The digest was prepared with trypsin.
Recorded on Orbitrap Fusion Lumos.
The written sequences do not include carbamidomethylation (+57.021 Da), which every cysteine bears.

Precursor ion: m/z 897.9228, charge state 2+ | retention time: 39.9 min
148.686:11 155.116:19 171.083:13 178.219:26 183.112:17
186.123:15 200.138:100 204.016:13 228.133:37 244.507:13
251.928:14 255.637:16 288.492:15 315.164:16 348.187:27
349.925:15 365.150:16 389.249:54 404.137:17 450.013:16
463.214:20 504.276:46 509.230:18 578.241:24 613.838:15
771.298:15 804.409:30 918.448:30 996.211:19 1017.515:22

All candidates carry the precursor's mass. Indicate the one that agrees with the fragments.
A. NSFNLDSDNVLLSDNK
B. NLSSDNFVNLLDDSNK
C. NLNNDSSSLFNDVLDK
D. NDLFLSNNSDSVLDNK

B fits best. Looking at matched b and y ions, we get 2 for A, 8 for B, 1 for C and 1 for D.

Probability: 0.99
Ions assigned: y3 = 348.187, y4 = 463.214, y5 = 578.241, y7 = 804.409, y8 = 918.448, y9 = 1017.515, b2 = 228.133, b3 = 315.164, a2 = 200.138, internal SSDN = 404.137